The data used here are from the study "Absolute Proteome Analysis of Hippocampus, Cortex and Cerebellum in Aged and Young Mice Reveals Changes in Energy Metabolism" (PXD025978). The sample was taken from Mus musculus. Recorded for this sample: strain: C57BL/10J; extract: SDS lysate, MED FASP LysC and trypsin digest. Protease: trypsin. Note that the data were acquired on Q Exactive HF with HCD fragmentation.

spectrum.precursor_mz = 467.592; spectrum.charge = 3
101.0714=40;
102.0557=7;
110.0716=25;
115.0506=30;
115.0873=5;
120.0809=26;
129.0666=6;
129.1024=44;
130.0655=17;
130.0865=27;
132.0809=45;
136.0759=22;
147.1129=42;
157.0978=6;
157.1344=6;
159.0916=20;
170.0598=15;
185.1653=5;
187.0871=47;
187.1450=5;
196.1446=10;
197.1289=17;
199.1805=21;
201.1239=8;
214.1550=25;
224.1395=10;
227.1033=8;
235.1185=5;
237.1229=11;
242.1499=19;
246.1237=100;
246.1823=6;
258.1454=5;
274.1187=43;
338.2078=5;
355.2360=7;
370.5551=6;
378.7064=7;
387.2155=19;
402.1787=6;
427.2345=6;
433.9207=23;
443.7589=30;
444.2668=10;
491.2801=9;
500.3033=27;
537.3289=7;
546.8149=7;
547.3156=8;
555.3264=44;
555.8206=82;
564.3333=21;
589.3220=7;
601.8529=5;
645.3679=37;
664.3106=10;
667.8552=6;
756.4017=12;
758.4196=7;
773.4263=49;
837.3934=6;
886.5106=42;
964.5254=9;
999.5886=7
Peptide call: SWQLLQGRVGEK - 99%
Modifications: none
Elemental formula: C62H101N19O18
Bonds covered: 6 of 11
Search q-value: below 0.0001
Protein: Nesprin-1 (Syne1, Q6ZWR6)
Location: 7005-7016
Protein's organism: Mus musculus
Neutral mass: 1399.754 Da
Fragment annotation:
| m/z | ion |
|---|---|
| 101.0714 | immonium Q |
| 102.0557 | immonium E |
| 129.1024 | y1-H2O |
| 130.0865 | y1-NH3 |
| 147.1129 | y1 |
| 157.0978 | internal-VG |
| 159.0916 | immonium W |
| 214.1550 | internal-QL-CO |
| 242.1499 | internal-QL |
| 246.1237 | a2 |
| 258.1454 | y2-H2O |
| 274.1187 | b2 |
| 355.2360 | internal-QLL |
| 378.7064 | y7-NH3²⁺ |
| 387.2155 | y7²⁺ |
| 402.1787 | b3 |
| 443.7589 | y8²⁺ |
| 500.3033 | y9²⁺ |
| 555.3264 | y10-H2O²⁺ |
| 555.8206 | y10-NH3²⁺ |
| 564.3333 | y10²⁺ |
| 645.3679 | y6 |
| 756.4017 | b6 |
| 773.4263 | y7 |
| 886.5106 | y8 |
| 999.5886 | y9 |